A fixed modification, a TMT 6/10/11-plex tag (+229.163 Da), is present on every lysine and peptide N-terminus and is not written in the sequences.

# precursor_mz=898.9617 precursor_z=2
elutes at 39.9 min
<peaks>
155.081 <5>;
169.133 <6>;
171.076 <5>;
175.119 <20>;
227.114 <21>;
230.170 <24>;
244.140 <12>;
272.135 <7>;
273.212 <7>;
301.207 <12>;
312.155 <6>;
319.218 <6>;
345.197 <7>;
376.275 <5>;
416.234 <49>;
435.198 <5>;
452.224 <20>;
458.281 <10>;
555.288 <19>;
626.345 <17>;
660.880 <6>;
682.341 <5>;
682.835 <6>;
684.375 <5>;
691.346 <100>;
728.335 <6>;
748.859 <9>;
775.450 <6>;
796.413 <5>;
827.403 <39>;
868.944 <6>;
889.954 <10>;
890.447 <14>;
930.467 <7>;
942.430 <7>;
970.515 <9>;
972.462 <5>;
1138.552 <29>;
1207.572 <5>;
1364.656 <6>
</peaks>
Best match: AN(+0.98)SRPVDVFEYNR
ID confidence: very strong, 99%
Modified residues: deamidation on N2 | Elemental formula: C76[13C]4H122N21[15N]O25 | Calculated mass: 1795.9056 Da | Matched intensity: 73% | Bond coverage: 8 of 12 | Observed mass: 1795.909 Da
Ion assignments:
y(1): 175.119
y(3): 452.224
y(5): 728.335
y(6): 827.403
y(7): 942.430
y(9): 1138.552
y(11)(2+): 691.346
y(12)(2+): 748.859
b(1): 301.207
b(2): 416.234
b(7): 970.515
y(2)-NH3: 272.135
y(3)-NH3: 435.198
y(11)-NH3: 1364.656
y(11)-H2O(2+): 682.341
y(11)-NH3(2+): 682.835
a(1): 273.212
parent-H2O(2+): 889.954
parent-NH3(2+): 890.447
int SR: 244.140
int PVD: 312.155
whole tag: 230.170

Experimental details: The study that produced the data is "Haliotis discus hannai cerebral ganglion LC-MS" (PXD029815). Organism: Haliotis discus hannai. The protease here was trypsin. For these measurements the instrument was LTQ FT and fragmentation was done by HCD.